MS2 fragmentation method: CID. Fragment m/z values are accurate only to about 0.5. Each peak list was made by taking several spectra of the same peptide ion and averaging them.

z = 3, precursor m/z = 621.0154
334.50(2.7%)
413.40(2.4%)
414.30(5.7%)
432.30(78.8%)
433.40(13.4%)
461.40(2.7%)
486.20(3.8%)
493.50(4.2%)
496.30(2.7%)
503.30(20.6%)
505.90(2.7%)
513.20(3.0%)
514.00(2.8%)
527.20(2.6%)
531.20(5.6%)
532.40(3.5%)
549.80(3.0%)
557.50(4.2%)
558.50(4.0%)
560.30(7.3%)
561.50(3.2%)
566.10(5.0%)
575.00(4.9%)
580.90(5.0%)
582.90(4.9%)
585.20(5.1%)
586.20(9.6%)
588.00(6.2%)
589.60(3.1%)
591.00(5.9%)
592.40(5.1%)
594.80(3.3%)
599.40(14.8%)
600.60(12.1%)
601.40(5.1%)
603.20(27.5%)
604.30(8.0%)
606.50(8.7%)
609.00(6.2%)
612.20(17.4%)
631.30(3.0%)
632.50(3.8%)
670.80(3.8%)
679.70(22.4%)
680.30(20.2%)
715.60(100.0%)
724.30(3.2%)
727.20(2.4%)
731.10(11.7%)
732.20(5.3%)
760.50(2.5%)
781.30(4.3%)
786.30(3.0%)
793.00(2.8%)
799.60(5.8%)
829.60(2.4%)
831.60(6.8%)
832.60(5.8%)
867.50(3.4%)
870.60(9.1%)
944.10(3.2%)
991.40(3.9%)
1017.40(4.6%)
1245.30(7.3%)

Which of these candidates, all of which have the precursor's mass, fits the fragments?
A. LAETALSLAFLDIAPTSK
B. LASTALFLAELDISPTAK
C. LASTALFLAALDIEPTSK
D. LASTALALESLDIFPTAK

Best fit: A
b and y ions matched to peaks: 13 for A, 5 for B, 3 for C and 5 for D.

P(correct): 0.99
Fragment assignments: 432.30 -> y4, 503.30 -> y5, 496.30 -> y9++, 599.40 -> b6, 799.60 -> b8, 870.60 -> b9, 680.30 -> b13++, 715.60 -> b14++, 414.30 -> y4-H2O, 433.40 -> y4 M+1